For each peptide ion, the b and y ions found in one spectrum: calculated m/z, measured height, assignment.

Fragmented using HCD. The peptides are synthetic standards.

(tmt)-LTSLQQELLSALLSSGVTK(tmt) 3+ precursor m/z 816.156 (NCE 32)
343.2543; 4 b1
376.2757; 53 y1
444.3019; 5 b2
477.3234; 88 y2
531.3340; 4 b3
576.3918; 32 y3
633.4133; 98 y4
644.4180; 21 b4
720.4453; 60 y5
772.4766; 33 b5
807.4774; 100 y6
900.5352; 12 b6
920.5614; 47 y7
1029.5778; 49 b7
1033.6455; 19 y8
1104.6826; 5 y9
1142.6619; 32 b8
1191.7146; 11 y10
1255.7460; 16 b9
1304.7987; 5 y11
1342.7780; 7 b10
1413.8151; 5 b11

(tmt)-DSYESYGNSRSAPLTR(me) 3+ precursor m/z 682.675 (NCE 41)
189.1346; 100 y1
250.6632; 3 y4^2
290.1823; 9 y2
345.1971; 94 b1
403.2664; 3 y3
432.2292; 70 b2
451.2643; 8 y8^2
500.3191; 29 y4
571.3562; 14 y5
595.2925; 74 b3
658.3882; 28 y6
661.8442; 17 y12^2
694.8176; 2 b10^2
724.3351; 100 b4
738.3336; 4 b11^2
773.8522; 3 b12^2
811.3671; 28 b5
822.3786; 3 b13^2
851.4132; 5 y15^2
929.4445; 10 b15^2
974.4305; 10 b6
1031.4519; 5 b7
1232.5269; 3 b9

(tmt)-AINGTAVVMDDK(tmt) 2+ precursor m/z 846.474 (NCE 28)
301.2073; 39 b1
376.2757; 100 y1
414.2914; 38 b2
491.3027; 66 y2
528.3343; 21 b3
585.3558; 10 b4
606.3297; 11 y3
686.4034; 16 b5
737.3701; 24 y4
757.4406; 20 b6
836.4385; 28 y5
856.5090; 36 b7
935.5070; 13 y6
955.5774; 19 b8
1006.5441; 12 y7
1086.6179; 6 b9
1107.5917; 6 y8
1164.6132; 11 y9
1201.6448; 33 b10
1278.6561; 24 y10
1316.6718; 35 b11
1391.7402; 14 y11

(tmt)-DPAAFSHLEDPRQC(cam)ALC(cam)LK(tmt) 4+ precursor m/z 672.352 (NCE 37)
345.1971; 34 b1
376.2757; 22 y1
442.2499; 6 b2
478.2454; 9 b7^2
489.3598; 10 y2
513.2870; 23 b3
534.7874; 2 b8^2
584.3242; 45 b4
599.3087; 2 b9^2
639.3546; 1 y8^2
649.3904; 14 y3
656.8222; 8 b10^2
687.8810; 100 y9^2
731.3926; 25 b5
762.4745; 7 y4
809.9158; 1 y11^2
818.4246; 34 b6
833.5116; 3 y5
866.4578; 3 y12^2
955.4835; 2 b7
993.5423; 4 y6
1121.6008; 5 y7
1312.6371; 2 b10

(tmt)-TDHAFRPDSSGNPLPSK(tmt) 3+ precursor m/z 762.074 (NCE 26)
280.6839; 8 y3^2
292.1555; 4 b3^2
327.6741; 4 b4^2
331.2179; 8 b1
376.2757; 38 y1
446.2448; 38 b2
463.3078; 8 y2
479.2588; 8 b6^2
560.3605; 100 y3
583.3038; 8 b3
585.2987; 31 b8^2
654.3409; 8 b4
673.4446; 4 y4
757.8629; 31 b12^2
770.4974; 15 y5
801.4092; 4 b5
806.3893; 15 b13^2
851.4597; 4 y14^2
862.9313; 15 b14^2
911.4577; 4 b15^2
919.9892; 19 y15^2
957.5104; 4 b6
977.5026; 8 y16^2
1115.6259; 8 y9
1169.5901; 4 b8
1327.7056; 4 y11
1514.7185; 8 b12

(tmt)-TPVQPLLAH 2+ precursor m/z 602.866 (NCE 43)
156.0768; 100 y1
227.1139; 25 y2
331.2179; 46 b1
340.1979; 4 y3
428.2707; 3 b2
527.3391; 61 b3
550.3348; 2 y5
655.3976; 88 b4
752.4504; 5 b5
865.5345; 10 b6
978.6185; 1 b7

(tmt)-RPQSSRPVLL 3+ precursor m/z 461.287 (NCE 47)
132.1019; 67 y1
193.6393; 29 b1^2
242.1657; 10 b2^2
245.1860; 29 y2
306.1950; 14 b3^2
344.2544; 90 y3
349.7110; 29 b4^2
386.2713; 33 b1
393.2270; 76 b5^2
450.2691; 100 y8^2
471.2776; 5 b6^2
483.3241; 67 b2
498.7955; 10 y9^2
519.8040; 10 b7^2
684.4403; 10 y6
698.4147; 5 b4
771.4723; 19 y7
785.4467; 38 b5
899.5309; 14 y8
996.5837; 24 y9

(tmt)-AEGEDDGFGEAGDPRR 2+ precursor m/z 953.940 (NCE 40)
175.1190; 100 y1
301.2073; 23 b1
428.2728; 86 y3
430.2499; 20 b2
487.2714; 7 b3
616.3140; 14 b4
671.3583; 3 y6
731.3409; 27 b5
846.3679; 47 b6
903.3893; 11 b7
1050.4578; 7 b8
1061.5123; 4 y10
1107.4792; 6 b9
1236.5219; 10 b10
1364.5803; 3 b12
1479.6073; 21 b13

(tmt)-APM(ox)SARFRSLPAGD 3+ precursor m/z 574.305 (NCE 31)
134.0448; 33 y1
191.0663; 51 y2
301.2073; 33 b1
359.1561; 100 y4
430.2365; 19 b6^2
472.2402; 16 y5
545.2955; 33 b3
581.8213; 10 b8^2
588.8096; 13 y11^2
632.3275; 9 b4
710.8537; 13 y13^2
862.4418; 13 y8

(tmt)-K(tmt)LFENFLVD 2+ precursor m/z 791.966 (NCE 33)
233.1132; 4 y2
488.8152; 8 b4^2
545.8367; 40 b5^2
587.4281; 3 b1
619.3709; 100 b6^2
675.9129; 90 b7^2
700.5121; 1 b2
725.4471; 31 b8^2
847.5806; 1 b3
976.6232; 2 b4
1090.6661; 3 b5
1237.7345; 3 b6
1350.8186; 2 b7